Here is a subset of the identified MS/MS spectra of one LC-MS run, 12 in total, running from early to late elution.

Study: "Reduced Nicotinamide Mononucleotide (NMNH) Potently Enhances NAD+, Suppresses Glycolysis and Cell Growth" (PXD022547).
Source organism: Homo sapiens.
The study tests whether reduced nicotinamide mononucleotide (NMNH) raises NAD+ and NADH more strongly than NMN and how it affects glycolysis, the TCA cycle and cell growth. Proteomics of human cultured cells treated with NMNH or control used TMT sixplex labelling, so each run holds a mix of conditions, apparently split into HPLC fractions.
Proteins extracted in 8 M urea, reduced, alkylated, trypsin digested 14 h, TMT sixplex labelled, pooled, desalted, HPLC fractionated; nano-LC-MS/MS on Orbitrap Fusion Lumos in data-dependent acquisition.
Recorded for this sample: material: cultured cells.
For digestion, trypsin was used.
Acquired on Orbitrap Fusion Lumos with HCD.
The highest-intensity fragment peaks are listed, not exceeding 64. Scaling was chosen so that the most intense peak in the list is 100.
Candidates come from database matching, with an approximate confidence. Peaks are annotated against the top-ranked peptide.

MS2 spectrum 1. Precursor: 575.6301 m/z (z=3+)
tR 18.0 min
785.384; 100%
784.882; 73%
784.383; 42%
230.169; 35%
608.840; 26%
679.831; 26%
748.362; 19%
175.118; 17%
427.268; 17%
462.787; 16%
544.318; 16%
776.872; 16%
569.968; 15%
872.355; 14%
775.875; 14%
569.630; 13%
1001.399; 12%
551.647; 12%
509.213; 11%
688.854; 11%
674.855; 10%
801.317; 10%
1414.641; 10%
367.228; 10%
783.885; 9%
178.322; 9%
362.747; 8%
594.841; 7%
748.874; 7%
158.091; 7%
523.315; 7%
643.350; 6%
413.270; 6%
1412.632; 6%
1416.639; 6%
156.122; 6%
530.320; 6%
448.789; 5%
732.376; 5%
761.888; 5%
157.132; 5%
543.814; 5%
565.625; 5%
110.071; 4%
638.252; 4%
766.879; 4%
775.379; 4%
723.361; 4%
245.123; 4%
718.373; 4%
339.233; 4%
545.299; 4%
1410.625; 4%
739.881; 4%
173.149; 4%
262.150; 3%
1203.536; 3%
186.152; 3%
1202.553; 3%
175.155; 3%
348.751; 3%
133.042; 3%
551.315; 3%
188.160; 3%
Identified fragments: 175.12 is y1 +R, 262.15 is y2 +S, 509.21 is y4 +C[+57.0215]S, 638.25 is y5 +E, 801.32 is y6 +Y, 872.36 is y7 +A, 1001.40 is y8 +E, 679.83 is y9++ +K[+229.1629], 367.23 is b1 +[+229.1629]-H, 362.75 is b2++ +K[+229.1629], 427.27 is b3++ +E, 462.79 is b4++ +A, 544.32 is b5++ +Y, 608.84 is b6++ +E, 688.85 is b7++ +C[+57.0215], 732.38 is b8++ +S, 158.09 is y1-NH3, 245.12 is y2-NH3, 723.36 is b8-H2O++, 766.88 is b9-H2O++, 339.23 is a1, 569.63 is precursor-H2O+++, 110.07 is imm. H, 133.04 is imm. C(cam), 230.17 is cleaved tag, 569.97 is precursor-H2O+++ isotope
Top candidate: [+229.1629]-HK[+229.1629]EAYEC[+57.0215]SSR [confident]
Precursor mass error: -1.9 ppm; Cleavages seen: 9 of 9; Protein's organism: Homo sapiens; Measured neutral mass: 1723.868 Da

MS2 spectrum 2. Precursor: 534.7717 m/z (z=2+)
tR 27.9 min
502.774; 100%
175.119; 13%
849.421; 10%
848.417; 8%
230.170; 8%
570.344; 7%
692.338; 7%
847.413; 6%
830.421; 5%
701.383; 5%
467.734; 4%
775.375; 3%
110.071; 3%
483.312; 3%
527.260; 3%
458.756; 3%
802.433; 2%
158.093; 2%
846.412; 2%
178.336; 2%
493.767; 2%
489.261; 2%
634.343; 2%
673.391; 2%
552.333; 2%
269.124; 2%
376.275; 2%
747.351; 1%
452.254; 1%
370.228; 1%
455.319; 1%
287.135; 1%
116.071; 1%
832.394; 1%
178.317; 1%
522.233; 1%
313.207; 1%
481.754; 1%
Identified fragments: 175.12 is y1 +R, 522.23 is y4 +SME, 692.34 is y6 +GL, 634.34 is b4, 158.09 is y1-NH3, 287.14 is y2-NH3, 370.23 is b2-CH4SO, 483.31 is b3-CH4SO, 570.34 is b4-CH4SO, 701.38 is b5-CH4SO, 502.77 is precursor-CH4SO++, 230.17 is cleaved tag
Top candidate: [+229.1629]-M[+15.9949]GLSMER [probable]
Precursor mass error: -1.7 ppm; Cleavages seen: 4 of 6; Protein's organism: Homo sapiens; Measured neutral mass: 1067.529 Da

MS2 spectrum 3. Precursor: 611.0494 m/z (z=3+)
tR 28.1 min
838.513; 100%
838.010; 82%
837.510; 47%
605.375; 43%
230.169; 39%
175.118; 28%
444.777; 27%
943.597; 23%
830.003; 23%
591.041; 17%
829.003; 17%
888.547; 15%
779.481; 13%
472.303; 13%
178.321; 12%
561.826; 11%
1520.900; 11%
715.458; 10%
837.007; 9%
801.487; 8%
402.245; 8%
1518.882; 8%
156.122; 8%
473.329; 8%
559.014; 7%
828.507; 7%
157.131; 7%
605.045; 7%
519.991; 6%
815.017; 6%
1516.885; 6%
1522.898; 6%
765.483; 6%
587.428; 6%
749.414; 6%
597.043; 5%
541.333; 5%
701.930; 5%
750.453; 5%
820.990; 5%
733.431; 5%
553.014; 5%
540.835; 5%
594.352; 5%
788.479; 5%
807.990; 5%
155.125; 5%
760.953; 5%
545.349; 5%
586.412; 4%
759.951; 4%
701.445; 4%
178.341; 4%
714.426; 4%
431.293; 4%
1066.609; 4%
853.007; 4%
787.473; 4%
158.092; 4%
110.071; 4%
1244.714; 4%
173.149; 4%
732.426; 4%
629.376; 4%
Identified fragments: 175.12 is y1 +R, 402.25 is y3 +QV, 888.55 is y5 +K[+229.1629]E, 444.78 is y5++, 1244.71 is y8 +QLD, 587.43 is b1 +[+229.1629]-K[+229.1629], 943.60 is b4 +QLD, 472.30 is b4++, 715.46 is b6++ +K[+229.1629]E, 779.48 is b7++ +Q, 158.09 is y1-NH3, 605.05 is precursor-H2O+++, 605.38 is precursor-NH3+++, 230.17 is cleaved tag
Top candidate: [+229.1629]-K[+229.1629]QLDK[+229.1629]EQVR [confident]
Precursor mass error: -1.7 ppm; Cleavages seen: 5 of 8; Protein's organism: Homo sapiens; Measured neutral mass: 1830.126 Da

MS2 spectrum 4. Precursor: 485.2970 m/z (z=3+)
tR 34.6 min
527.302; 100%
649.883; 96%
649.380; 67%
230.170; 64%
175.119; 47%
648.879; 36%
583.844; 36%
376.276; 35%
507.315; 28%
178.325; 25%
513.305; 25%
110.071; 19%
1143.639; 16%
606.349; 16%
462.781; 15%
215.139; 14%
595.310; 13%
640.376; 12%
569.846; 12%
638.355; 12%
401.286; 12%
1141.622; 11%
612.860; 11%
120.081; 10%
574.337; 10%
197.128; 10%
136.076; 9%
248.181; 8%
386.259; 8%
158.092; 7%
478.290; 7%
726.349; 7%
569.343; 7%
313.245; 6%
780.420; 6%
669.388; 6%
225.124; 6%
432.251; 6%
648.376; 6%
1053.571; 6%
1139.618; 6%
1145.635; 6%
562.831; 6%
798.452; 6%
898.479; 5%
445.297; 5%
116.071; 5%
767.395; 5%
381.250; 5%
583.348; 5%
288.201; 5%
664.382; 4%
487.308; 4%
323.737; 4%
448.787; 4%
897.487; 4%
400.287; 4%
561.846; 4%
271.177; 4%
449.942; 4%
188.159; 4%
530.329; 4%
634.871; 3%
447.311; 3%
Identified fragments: 175.12 is y1 +R, 288.20 is y2 +I, 401.29 is y3 +L, 530.33 is y4 +E, 780.42 is y6 +SY, 569.34 is y7++ +K[+229.1629], 381.25 is b3++ +[+229.1629]-SK[+229.1629]S, 462.78 is b4++ +Y, 527.30 is b5++ +E, 583.84 is b6++ +L, 158.09 is y1-NH3, 271.18 is y2-NH3, 513.31 is y4-NH3, 136.08 is imm. Y, 230.17 is cleaved tag
Top candidate: [+229.1629]-SK[+229.1629]SYELIR [confident]
Precursor mass error: -1.0 ppm; Cleavages seen: 7 of 7; Protein's organism: Homo sapiens; Measured neutral mass: 1452.869 Da

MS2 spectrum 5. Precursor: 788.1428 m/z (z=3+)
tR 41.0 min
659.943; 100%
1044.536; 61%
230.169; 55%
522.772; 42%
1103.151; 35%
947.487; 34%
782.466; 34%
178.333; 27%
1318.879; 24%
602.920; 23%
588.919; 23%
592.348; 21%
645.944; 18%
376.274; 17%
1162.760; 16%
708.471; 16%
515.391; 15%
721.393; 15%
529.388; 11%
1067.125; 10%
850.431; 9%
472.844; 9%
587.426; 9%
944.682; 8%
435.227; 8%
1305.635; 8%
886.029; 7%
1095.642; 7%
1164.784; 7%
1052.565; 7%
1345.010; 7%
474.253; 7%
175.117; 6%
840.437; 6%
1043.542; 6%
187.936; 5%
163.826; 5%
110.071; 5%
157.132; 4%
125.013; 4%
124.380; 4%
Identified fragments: 376.27 is y1 +K[+229.1629], 592.35 is y3 +SE, 721.39 is y4 +E, 850.43 is y5 +E, 947.49 is y6 +P, 474.25 is y6++, 1044.54 is y7 +P, 522.77 is y7++, 1305.64 is y9 +FN, 587.43 is b1 +[+229.1629]-K[+229.1629], 944.68 is b2 +K[+229.1629], 472.84 is b2++, 529.39 is b3++ +L, 602.92 is b4++ +F, 1318.88 is b5 +N, 659.94 is b5++, 708.47 is b6++ +P, 886.03 is b9++ +PEE, 782.47 is precursor-NH3+++, 230.17 is cleaved tag
Top candidate: [+229.1629]-K[+229.1629]K[+229.1629]LFNPPEESEK[+229.1629] [confident]
Precursor mass error: -0.6 ppm; Cleavages seen: 10 of 11; Protein's organism: Homo sapiens; Measured neutral mass: 2361.407 Da

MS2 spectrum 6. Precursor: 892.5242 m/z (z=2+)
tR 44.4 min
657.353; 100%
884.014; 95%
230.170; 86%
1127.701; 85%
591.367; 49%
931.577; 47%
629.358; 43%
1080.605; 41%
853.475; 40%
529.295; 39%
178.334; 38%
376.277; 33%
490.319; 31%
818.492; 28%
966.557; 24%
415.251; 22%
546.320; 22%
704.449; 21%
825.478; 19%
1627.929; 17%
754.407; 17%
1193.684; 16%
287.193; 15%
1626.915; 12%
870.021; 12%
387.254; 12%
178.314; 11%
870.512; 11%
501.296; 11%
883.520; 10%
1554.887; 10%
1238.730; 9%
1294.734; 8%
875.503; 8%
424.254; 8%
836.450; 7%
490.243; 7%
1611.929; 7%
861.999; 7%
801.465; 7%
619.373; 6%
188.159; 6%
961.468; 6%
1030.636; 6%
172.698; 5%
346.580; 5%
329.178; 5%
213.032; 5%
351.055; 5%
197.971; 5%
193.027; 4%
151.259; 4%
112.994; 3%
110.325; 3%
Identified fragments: 376.28 is y1 +K[+229.1629], 490.32 is y2 +N, 591.37 is y3 +T, 704.45 is y4 +I, 818.49 is y5 +N, 931.58 is y6 +L, 1127.70 is y8 +PV, 287.19 is b1 +[+229.1629]-G, 415.25 is b2 +Q, 529.30 is b3 +N, 657.35 is b4 +Q, 754.41 is b5 +P, 853.48 is b6 +V, 966.56 is b7 +L, 1080.61 is b8 +N, 1193.68 is b9 +I, 1294.73 is b10 +T, 801.47 is y5-NH3, 1238.73 is y9-NH3, 619.37 is y9-H2O++, 836.45 is b6-NH3, 387.25 is a2, 501.30 is a3, 629.36 is a4, 825.48 is a6, 883.52 is precursor-H2O++, 884.01 is precursor-NH3++, 424.25 is int(PVLN), 230.17 is cleaved tag
Top candidate: [+229.1629]-GQNQPVLNITNK[+229.1629] [confident]
Precursor mass error: -1.1 ppm; Cleavages seen: 11 of 11; Protein's organism: Homo sapiens; Measured neutral mass: 1783.034 Da

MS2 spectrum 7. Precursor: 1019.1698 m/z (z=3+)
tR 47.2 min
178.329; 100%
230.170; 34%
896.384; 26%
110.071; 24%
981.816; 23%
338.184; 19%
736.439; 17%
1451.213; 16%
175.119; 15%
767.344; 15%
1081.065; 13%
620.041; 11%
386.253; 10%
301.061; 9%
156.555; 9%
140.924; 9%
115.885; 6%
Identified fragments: 175.12 is y1 +R, 338.18 is y2 +Y, 767.34 is y5 +HYE, 896.38 is y6 +E, 736.44 is b4, 110.07 is imm. H, 230.17 is cleaved tag
Top candidate: [+42.0106]-AHK[+229.1629]QIYYSDK[+229.1629]YFDEHYEYR [probable]
Precursor mass error: -1.4 ppm; Cleavages seen: 5 of 18; Protein's organism: Homo sapiens; Measured neutral mass: 3054.488 Da

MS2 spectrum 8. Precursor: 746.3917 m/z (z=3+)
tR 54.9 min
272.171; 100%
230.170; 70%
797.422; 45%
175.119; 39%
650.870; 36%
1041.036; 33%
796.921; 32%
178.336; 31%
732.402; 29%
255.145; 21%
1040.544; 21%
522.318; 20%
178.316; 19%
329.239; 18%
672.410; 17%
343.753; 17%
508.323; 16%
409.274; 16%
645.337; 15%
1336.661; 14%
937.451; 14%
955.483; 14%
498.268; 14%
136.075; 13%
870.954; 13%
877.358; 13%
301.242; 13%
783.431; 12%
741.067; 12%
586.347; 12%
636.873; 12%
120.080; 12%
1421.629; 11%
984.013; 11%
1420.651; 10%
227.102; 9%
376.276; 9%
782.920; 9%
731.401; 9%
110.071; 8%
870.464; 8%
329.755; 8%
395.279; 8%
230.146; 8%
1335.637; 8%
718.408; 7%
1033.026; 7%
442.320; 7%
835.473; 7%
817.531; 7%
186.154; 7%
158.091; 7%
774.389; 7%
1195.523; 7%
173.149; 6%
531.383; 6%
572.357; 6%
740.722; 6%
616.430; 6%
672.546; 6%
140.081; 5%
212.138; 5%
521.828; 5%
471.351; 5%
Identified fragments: 175.12 is y1 +R, 272.17 is y2 +P, 498.27 is y4 +PE, 645.34 is y5 +F, 774.39 is y6 +E, 937.45 is y7 +Y, 1420.65 is y11, 329.24 is b1 +[+229.1629]-V, 343.75 is b2++ +K[+229.1629], 817.53 is b3 +M, 409.27 is b3++, 522.32 is b5++ +PE, 586.35 is b6++ +Q, 650.87 is b7++ +E, 732.40 is b8++ +Y, 796.92 is b9++ +E, 870.46 is b10++ +F, 158.09 is y1-NH3, 255.15 is y2-NH3, 301.24 is a1, 740.72 is precursor-NH3+++, 227.10 is int(PE), 120.08 is imm. F, 136.08 is imm. Y, 230.17 is cleaved tag, 797.42 is b9++ isotope
Top candidate: [+229.1629]-VK[+229.1629]MPEQEYEFPEPR [confident]
Precursor mass error: -3.2 ppm; Cleavages seen: 11 of 13; Protein's organism: Homo sapiens; Measured neutral mass: 2236.153 Da

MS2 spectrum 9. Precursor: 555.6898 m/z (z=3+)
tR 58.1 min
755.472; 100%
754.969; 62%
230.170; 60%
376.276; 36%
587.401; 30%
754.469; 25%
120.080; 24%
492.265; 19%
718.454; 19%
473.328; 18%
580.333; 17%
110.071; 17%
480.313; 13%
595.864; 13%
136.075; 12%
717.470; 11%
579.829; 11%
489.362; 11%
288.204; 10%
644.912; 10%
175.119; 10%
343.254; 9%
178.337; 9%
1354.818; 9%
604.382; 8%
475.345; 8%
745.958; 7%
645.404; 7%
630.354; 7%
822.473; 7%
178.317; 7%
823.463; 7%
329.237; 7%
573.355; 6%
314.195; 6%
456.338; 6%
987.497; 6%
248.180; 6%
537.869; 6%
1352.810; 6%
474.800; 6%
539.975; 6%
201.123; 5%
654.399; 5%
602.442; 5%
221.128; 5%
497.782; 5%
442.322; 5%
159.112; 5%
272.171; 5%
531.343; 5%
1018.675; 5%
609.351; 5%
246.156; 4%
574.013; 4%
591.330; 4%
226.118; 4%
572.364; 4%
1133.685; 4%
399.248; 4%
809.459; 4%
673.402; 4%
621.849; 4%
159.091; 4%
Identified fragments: 376.28 is y1 +K[+229.1629], 475.35 is y2 +V, 604.38 is y3 +E, 717.47 is y4 +I, 537.87 is y5++ +K[+229.1629], 587.40 is y6++ +V, 644.91 is y7++ +D, 492.27 is b2 +[+229.1629]-FD, 591.33 is b3 +V, 474.80 is b4++ +K[+229.1629], 531.34 is b5++ +I, 595.86 is b6++ +E, 645.40 is b7++ +V, 572.36 is int(DVK[+229.1629]), 120.08 is imm. F, 230.17 is cleaved tag
Top candidate: [+229.1629]-FDVK[+229.1629]IEVK[+229.1629] [confident]
Precursor mass error: -0.3 ppm; Cleavages seen: 7 of 7; Protein's organism: Homo sapiens; Measured neutral mass: 1664.048 Da

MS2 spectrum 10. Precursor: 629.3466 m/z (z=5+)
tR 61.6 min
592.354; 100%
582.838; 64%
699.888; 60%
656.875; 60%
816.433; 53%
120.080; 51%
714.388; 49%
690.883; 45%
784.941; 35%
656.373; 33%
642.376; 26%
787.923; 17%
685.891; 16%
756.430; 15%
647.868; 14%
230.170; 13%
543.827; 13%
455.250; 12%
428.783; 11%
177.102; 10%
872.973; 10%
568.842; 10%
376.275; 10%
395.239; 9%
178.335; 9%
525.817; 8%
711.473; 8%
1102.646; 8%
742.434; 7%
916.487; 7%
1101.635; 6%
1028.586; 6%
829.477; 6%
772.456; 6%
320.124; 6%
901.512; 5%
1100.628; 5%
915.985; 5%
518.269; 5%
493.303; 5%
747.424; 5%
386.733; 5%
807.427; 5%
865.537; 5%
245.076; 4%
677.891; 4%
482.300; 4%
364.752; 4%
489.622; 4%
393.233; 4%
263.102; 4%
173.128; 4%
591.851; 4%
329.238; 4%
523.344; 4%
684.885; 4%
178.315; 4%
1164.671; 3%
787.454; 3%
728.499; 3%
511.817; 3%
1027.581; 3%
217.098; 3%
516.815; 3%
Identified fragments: 376.28 is y1 +K[+229.1629], 728.50 is y4 +PVR, 364.75 is y4++, 428.78 is y5++ +Q, 493.30 is y6++ +E, 543.83 is y7++ +T, 592.35 is y8++ +P, 395.24 is y8+++, 656.88 is y9++ +E, 714.39 is y10++ +D, 787.92 is y11++ +F, 816.43 is y12++ +G, 872.97 is y13++ +L, 916.49 is y14++ +S, 329.24 is b1 +[+229.1629]-V, 482.30 is b8++, 525.82 is b9++ +S, 1164.67 is b10 +N, 582.84 is b10++, 656.37 is b11++ +F, 699.89 is b12++ +S, 756.43 is b13++ +L, 784.94 is b14++ +G, 915.99 is b16++ +FD, 711.47 is y4-NH3, 807.43 is y12-H2O++, 516.82 is b9-H2O++, 690.88 is b12-H2O++, 747.42 is b13-H2O++, 245.08 is int(DE), 263.10 is int(FD), 320.12 is int(GFD), 120.08 is imm. F, 230.17 is cleaved tag
Top candidate: [+229.1629]-VLRPPGGGSNFSLGFDEPTEQPVRK[+229.1629] [confident]
Precursor mass error: -0.3 ppm; Cleavages seen: 16 of 24; Protein's organism: Homo sapiens; Measured neutral mass: 3141.697 Da

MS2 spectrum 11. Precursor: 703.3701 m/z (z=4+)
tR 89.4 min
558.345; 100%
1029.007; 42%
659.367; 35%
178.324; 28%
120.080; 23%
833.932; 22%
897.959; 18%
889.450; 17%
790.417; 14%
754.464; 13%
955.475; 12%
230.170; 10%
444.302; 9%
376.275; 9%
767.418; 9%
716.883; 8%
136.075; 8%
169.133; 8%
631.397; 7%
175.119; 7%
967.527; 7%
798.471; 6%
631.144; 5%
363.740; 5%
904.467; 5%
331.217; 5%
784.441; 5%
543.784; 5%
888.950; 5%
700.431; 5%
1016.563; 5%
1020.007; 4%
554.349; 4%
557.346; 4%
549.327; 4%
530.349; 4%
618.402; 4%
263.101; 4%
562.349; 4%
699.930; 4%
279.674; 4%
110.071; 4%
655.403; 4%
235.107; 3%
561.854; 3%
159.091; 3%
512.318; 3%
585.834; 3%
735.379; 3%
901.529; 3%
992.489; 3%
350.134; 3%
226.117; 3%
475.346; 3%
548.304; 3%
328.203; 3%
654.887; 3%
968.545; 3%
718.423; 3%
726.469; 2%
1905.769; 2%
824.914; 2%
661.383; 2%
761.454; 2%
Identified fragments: 175.12 is y1 +R, 279.67 is y4++ +VQR, 784.44 is y6 +PE, 585.83 is y10++, 659.37 is y11++ +F, 716.88 is y12++ +D, 790.42 is y13++ +F, 833.93 is y14++ +S, 897.96 is y15++ +Q, 955.48 is y16++ +D, 1029.01 is y17++ +F, 331.22 is b1 +[+229.1629]-T, 444.30 is b2 +L, 558.35 is b3 +N, 655.40 is b4 +P, 754.46 is b5 +V, 901.53 is b6 +F, 1016.56 is b7 +D, 767.42 is y6-NH3, 967.53 is y8-NH3, 888.95 is y15-H2O++, 889.45 is y15-NH3++, 1020.01 is y17-H2O++, 530.35 is a3, 726.47 is a5, 235.11 is int(SF), 263.10 is int(FD), 350.13 is int(SFD), 120.08 is imm. F, 230.17 is cleaved tag
Top candidate: [+229.1629]-TLNPVFDQSFDFSVSLPEVQRR [confident]
Precursor mass error: -3.2 ppm; Cleavages seen: 15 of 21; Protein's organism: Homo sapiens; Measured neutral mass: 2809.451 Da

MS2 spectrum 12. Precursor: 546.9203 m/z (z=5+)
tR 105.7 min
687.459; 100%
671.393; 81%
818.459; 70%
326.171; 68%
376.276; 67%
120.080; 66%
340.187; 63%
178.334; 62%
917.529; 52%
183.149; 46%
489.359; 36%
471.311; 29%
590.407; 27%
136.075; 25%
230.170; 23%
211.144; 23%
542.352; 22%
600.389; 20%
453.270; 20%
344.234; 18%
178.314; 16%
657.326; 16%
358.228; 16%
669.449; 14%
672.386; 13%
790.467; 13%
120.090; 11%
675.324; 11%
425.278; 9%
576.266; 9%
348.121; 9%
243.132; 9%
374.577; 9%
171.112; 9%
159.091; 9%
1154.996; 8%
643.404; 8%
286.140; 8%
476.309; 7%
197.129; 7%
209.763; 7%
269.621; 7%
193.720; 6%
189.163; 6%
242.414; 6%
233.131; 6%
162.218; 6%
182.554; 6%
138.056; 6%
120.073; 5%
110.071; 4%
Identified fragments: 376.28 is y1 +K[+229.1629], 489.36 is y2 +I, 590.41 is y3 +T, 687.46 is y4 +P, 344.23 is y4++, 358.23 is b1 +[+229.1629]-Q, 471.31 is b2 +L, 542.35 is b3 +A, 671.39 is b4 +E, 818.46 is b5 +F, 917.53 is b6 +V, 669.45 is y4-H2O, 790.47 is a5, 183.15 is int(PL-CO), 197.13 is int(VP), 211.14 is int(PL), 243.13 is int(IE), 326.17 is int(PLD), 340.19 is int(PIE), 425.28 is int(IPTI), 453.27 is int(PIEI), 576.27 is int(PLDYS), 120.08 is imm. F, 136.08 is imm. Y, 230.17 is cleaved tag
Top candidate: [+229.1629]-QLAEFVPLDYSVPIEIPTIK[+229.1629] [confident]
Precursor mass error: -0.4 ppm; Cleavages seen: 10 of 19; Protein's organism: Homo sapiens; Measured neutral mass: 2729.565 Da